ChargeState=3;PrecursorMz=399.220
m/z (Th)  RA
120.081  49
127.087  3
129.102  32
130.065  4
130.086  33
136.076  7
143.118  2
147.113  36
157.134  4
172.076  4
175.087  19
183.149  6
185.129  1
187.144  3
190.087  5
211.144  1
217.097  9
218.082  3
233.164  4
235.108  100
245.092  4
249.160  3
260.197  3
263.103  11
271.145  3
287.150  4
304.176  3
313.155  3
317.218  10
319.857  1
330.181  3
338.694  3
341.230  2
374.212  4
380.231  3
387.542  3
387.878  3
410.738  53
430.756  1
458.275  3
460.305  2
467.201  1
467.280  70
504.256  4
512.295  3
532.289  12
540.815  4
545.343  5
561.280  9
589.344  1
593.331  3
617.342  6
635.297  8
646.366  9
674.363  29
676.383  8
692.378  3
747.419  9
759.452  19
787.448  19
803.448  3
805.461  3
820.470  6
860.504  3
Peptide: DFLARFEGLK
How sure: 0.65
Alternatives: DFIARFEGLK, 0.35
These differ only by I and L, which have the same mass.
Observed mass: 1194.638 Da
Ion assignments (first sequence): 147.113 y1+, 260.197 y2+, 317.218 y3+, 593.331 y5+, 820.470 y7+, 410.738 y7++, 467.280 y8++, 540.815 y9++, 263.103 b2+, 129.102 y1-H2O+, 130.086 y1-NH3+, 803.448 y7-NH3+, 458.275 y8-H2O++, 245.092 b2-H2O+, 235.108 a2+, 157.134 internal LA-CO, 185.129 internal LA, 304.176 internal RF, 341.230 internal LAR, 504.256 internal ARFE, 120.081 immonium F

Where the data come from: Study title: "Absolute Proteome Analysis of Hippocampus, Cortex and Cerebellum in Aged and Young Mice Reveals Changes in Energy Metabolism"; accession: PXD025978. Derived from Mus musculus. Digestion: trypsin. Note that the data were acquired on Q Exactive HF with HCD fragmentation.